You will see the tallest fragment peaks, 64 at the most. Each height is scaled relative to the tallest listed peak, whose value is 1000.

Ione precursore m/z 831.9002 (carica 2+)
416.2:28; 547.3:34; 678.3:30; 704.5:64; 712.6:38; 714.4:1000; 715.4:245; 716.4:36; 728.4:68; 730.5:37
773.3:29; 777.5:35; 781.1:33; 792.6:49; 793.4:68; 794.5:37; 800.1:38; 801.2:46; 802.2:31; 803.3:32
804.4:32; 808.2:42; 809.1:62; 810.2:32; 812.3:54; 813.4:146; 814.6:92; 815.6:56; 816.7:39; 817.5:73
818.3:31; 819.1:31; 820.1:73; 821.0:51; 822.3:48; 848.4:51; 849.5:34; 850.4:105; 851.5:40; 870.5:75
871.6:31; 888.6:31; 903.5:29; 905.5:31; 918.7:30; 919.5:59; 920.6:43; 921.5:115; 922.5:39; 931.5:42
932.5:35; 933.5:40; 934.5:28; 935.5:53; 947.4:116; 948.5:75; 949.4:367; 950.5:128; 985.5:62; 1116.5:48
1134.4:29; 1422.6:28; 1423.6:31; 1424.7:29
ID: (ac)-VLYEMDGVPEELAR
P(correct): 40%
Other contenders: other [60%]
Neutral mass: 1661.786 Da
What each peak is:
b4: 547.3
b5: 678.3
y6: 714.4
y6 iso1: 715.4
b6: 793.4
b6 iso1: 794.5
y7: 813.4
b7: 850.4
b7 iso1: 851.5
y8: 870.5
y8 iso1: 871.6
a8: 921.5
b8-18: 931.5
b8: 949.4
b8 iso1: 950.5
y9: 985.5
y10: 1116.5

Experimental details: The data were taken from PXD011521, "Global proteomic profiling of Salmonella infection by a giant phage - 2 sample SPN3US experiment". The peptides come from proteins digested with trypsin. The instrument was LTQ Orbitrap Velos. Fragment masses are of low resolution, good to about 0.5 m/z.